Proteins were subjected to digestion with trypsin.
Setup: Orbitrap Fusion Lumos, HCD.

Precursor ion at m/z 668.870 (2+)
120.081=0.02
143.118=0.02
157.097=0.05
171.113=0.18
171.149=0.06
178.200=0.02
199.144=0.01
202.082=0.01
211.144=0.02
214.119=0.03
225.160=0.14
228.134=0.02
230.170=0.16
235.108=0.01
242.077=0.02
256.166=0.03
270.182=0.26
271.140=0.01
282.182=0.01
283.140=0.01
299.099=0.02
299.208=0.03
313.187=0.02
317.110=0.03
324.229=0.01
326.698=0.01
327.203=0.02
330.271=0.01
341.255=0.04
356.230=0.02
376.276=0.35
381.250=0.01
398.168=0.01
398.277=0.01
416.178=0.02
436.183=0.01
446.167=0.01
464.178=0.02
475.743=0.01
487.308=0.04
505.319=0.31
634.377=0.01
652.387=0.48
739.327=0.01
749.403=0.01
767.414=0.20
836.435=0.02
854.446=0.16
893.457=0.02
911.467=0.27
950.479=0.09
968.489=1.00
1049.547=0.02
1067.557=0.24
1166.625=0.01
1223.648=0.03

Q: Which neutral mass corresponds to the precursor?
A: 1335.725 Da, where the mass equals 2 times (m/z − 1.00728).

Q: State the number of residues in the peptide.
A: Length: 11 residues.

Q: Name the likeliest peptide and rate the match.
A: IGVVGGSDFEK(tmt), very high

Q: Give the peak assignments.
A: 120.081 is immonium F, 143.118 is a2, 157.097 is internal-GV, 171.113 is b2, 171.149 is internal-VV-CO, 199.144 is internal-VV, 202.082 is internal-GGS, 214.119 is internal-VGG, 230.170 is intact tag, 256.166 is internal-GVV, 270.182 is b3, 313.187 is internal-GVVG, 317.110 is internal-GGSD, 376.276 is y1, 475.743 is y7-H2O 2+, 487.308 is y2-H2O, 505.319 is y2, 634.377 is y3-H2O, 652.387 is y3, 749.403 is y4-H2O, 767.414 is y4, 836.435 is y5-H2O, 854.446 is y5, 893.457 is y6-H2O, 911.467 is y6, 950.479 is y7-H2O, 968.489 is y7, 1049.547 is y8-H2O, 1067.557 is y8, 1166.625 is y9, 1223.648 is y10

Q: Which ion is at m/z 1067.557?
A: The peak at m/z 1067.557 is assigned to y8, which represents the last 8 residues (VGGSDFEK), charge 1+.

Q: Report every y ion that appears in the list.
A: y1, y2, y3, y4, y5, y6, y7, y8, y9 and y10.

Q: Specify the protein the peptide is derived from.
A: Phosphomannomutase 2 (Pmm2, Q9Z2M7), residues 37 to 47.

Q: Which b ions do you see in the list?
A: b2 and b3.